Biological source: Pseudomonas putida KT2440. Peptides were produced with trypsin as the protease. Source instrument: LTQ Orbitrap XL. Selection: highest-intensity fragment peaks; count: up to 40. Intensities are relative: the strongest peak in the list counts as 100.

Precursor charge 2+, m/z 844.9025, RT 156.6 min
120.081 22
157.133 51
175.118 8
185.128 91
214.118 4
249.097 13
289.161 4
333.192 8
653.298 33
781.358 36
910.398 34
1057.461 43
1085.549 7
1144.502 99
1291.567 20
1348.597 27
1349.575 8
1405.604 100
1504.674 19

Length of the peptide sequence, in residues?
15 amino acid residues.

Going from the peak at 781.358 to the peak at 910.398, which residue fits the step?
The gap comes to 129.040. The residue that fits is glutamate (E), residue mass 129.043.

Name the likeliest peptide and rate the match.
{"ALVGGFSFEQSNYNR": 0.99}

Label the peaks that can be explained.
175.118,y(1)
289.161,y(2)
653.298,y(5)
781.358,y(6)
910.398,y(7)
1057.461,y(8)
1144.502,y(9)
1291.567,y(10)
1348.597,y(11)
1405.604,y(12)
1504.674,y(13)
185.128,b(2)
157.133,a(2)
214.118,int(VGG)
120.081,imm F

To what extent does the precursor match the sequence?
m/z calculated: 844.9050. Resulting error: -3.0 ppm.

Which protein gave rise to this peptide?
Penicillin-binding protein 1A (mrcA, Q88CU6), residues 438 to 452.